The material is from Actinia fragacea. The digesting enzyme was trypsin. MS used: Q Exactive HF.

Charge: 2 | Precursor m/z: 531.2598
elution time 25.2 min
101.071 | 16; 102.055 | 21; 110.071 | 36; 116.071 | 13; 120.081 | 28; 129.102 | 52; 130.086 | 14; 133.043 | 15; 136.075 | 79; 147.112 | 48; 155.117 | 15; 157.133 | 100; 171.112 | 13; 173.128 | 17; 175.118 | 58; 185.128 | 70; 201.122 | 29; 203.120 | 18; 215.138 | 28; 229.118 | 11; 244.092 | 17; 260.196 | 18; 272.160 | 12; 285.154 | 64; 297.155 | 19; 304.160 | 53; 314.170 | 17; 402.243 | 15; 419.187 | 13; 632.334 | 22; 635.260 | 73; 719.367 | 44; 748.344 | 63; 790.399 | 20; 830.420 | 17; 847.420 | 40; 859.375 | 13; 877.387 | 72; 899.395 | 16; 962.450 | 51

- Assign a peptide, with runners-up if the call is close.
  ALELSEDER (0.99)

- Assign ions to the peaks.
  {"102.055": "immonium E", "157.133": "a2", "175.118": "y1", "185.128": "b2", "304.160": "y2", "314.170": "b3", "419.187": "y3", "635.260": "y5", "748.344": "y6", "859.375": "y7-H2O", "877.387": "y7"}

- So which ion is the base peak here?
  The peak at m/z 157.133 is a2: the first 2 residues (AL), charge 1+, minus CO.

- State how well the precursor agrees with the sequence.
  Error in ppm: +1.3 (calculated m/z 531.2591).

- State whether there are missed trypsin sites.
  None.

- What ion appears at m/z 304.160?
  The peak at m/z 304.160 belongs to y2, i.e. the last 2 residues (ER), charge 1+.